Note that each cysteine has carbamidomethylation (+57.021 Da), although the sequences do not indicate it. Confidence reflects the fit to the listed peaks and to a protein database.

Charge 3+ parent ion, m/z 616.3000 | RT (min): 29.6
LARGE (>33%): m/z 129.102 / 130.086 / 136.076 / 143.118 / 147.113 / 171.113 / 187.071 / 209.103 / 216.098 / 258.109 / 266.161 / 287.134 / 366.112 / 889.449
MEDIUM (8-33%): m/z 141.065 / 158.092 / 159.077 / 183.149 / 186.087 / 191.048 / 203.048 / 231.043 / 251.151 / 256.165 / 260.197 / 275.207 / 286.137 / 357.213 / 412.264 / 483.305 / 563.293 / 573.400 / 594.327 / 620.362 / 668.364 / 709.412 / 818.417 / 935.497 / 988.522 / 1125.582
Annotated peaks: 147.11 y1 +K, 260.20 y2 +I, 594.33 y5 +YGN, 818.42 y7 +SH, 889.45 y8 +A, 988.52 y9 +V, 1125.58 y10 +H, 563.29 y10++, 668.36 y12++ +PL, 191.05 b1 +[Carbamyl]-M[Oxidation], 129.10 y1-H2O, 130.09 y1-NH3, 357.21 y3-NH3, 136.08 imm Y
Peptide candidates:
1. [Carbamyl]-M[Oxidation]GYTPLHVASHYGNIK (confidence 0.99)
Modifications: carbamylation on the N-terminus and oxidation on M1
Precursor mass error: -2.7 ppm
Share of listed intensity explained: 34%
Protein match: Ankyrin-1 (ANK1, P16157)
Residues the ladder does not order: G2-T4, P5-L6, S10-H11, Y12-N14

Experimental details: The biological source of the sample is Homo sapiens. The sample: material: lung tissue; clinical group: adjacent non-tumor lung; method: label-free LC-MS/MS, Q Exactive, basic reversed-phase fractionation; fraction: bRPLC fraction 09. Digestion: trypsin. Fragmentation technique: HCD.